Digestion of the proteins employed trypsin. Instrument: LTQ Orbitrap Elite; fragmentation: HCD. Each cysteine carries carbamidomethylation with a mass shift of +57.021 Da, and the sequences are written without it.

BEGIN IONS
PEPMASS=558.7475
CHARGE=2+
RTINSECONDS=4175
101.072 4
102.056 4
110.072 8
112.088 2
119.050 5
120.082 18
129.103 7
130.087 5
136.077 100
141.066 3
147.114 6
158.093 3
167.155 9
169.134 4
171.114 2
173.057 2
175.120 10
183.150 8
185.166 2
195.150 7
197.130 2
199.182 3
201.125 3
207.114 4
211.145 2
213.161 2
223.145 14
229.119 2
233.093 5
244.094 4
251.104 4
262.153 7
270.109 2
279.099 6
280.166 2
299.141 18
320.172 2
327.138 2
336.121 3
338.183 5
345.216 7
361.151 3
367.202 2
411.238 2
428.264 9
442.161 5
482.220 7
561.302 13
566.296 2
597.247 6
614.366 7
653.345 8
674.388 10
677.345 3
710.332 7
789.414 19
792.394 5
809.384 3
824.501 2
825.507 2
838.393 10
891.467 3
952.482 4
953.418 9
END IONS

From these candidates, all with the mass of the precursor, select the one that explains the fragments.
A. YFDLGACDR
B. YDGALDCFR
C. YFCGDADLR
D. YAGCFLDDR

YDGALDCFR, option B. b and y ions matched: 2 for A, 8 for B, 2 for C and 2 for D.

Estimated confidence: confident
Fragment ions: imm. R-NH3 (112.088) | imm. F (120.082) | imm. Y (136.077) | y1-NH3 (158.093) | internal DG (173.057) | y1 (175.120) | internal LD-CO (201.125) | internal LD (229.119) | internal DGA (244.094) | a2 (251.104) | b2 (279.099) | b3 (336.121) | y3 (482.220) | y4 (597.247) | y5 (710.332) | y7 (838.393) | y8 (953.418)
Likely interfering peptide: YYDLGIESR/2 at m/z 558.27, with y2 (262.153) | b2 (327.138) | b3 (442.161) | y5 (561.302) | y6 (674.388) | y7 (789.414) | y8 (952.482)